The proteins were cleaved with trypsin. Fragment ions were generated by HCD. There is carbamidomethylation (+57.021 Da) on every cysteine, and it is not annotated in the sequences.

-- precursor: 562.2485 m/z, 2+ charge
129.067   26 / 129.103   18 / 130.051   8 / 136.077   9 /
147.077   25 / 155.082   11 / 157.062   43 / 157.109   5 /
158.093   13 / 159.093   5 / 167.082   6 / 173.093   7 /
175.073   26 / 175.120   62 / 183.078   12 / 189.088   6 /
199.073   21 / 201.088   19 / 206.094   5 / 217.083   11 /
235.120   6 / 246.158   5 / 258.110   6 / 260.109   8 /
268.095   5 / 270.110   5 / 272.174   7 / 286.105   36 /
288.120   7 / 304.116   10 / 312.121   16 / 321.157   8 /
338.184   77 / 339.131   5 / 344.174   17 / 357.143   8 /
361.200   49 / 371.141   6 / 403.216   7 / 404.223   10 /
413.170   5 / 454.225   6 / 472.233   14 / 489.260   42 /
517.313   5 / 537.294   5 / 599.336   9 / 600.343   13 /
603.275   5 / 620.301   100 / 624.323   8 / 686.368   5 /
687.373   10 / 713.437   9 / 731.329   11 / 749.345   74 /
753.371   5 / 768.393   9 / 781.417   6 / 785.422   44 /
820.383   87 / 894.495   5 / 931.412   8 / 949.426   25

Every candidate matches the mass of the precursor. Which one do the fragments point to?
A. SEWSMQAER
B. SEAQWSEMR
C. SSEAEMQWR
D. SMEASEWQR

SSEAEMQWR, labeled C.

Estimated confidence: very high, 99%
Interpreted peaks: 147.077: a2; 157.062: b2-H2O; 157.109: y1-H2O; 158.093: y1-NH3; 159.093: immonium W; 173.093: EA-CO internal; 175.073: b2; 175.120: y1; 183.078: EA-H2O internal; 189.088: SE-CO internal; 199.073: SE-H2O internal; 201.088: EA internal; 217.083: SE internal; 260.109: MQ internal; 270.110: SEA-H2O internal; 286.105: b3-H2O; 288.120: SEA internal; 304.116: b3; 344.174: y2-NH3; 357.143: b4-H2O; 361.200: y2; 472.233: y3-NH3; 489.260: y3; 603.275: y4-NH3; 620.301: y4; 731.329: y5-H2O; 749.345: y5; 820.383: y6; 931.412: y7-H2O; 949.426: y7